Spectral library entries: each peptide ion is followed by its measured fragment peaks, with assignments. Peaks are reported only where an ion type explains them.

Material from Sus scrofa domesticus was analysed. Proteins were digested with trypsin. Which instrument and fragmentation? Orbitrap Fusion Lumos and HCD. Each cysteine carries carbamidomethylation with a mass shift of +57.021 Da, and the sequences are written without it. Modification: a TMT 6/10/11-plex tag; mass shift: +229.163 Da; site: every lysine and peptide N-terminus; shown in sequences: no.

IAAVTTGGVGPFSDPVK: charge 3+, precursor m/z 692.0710
120.081|126 (immonium F)
155.081|105 (int(GP))
217.133|176 (int(PF-CO))
230.170|652 (tag ion)
245.128|59 (int(PF))
286.702|67 (y3²⁺)
315.259|90 (a1)
343.254|171 (b1)
376.276|570 (y1)
414.291|182 (b2)
447.187|55 (int(PFSD))
475.344|144 (y2)
485.328|463 (b3)
556.402|50 (a4)
572.397|1000 (y3)
584.397|343 (b4)
667.434|72 (b5-H2O)
685.444|159 (b5)
687.422|73 (y4)
774.456|121 (y5)
786.492|63 (b6)
843.513|106 (b7)
900.534|383 (b8)
971.607|56 (a9)
999.600|153 (b9)
1056.624|65 (b10)
P(correct): 99%

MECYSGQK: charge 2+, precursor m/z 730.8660
136.075|43 (immonium Y)
230.170|1000 (tag ion)
290.080|23 (int(EC))
333.215|155 (a1)
361.210|208 (b1)
376.275|161 (y1)
462.258|116 (a2)
490.253|228 (b2)
504.334|57 (y2)
561.355|107 (y3)
622.288|173 (a3)
648.387|116 (y4)
650.283|194 (b3)
785.351|140 (a4)
811.449|50 (y5)
813.346|98 (b4)
872.383|50 (a5)
900.377|50 (b5)
957.399|42 (b6)
971.478|49 (y6)
1057.460|25 (a7)
1085.455|36 (b7)
1100.522|30 (y7)
P(correct): 99%

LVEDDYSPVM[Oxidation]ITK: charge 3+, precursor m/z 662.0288
136.076|169 (immonium Y)
230.170|1000 (tag ion)
315.259|128 (a1)
343.254|275 (b1)
376.276|520 (y1)
442.323|155 (b2)
477.324|160 (y2)
571.365|180 (b3)
590.408|81 (y3)
673.445|113 (y4-CH4SO)
801.419|220 (b5)
1033.505|94 (b7-H2O)
P(correct): 99%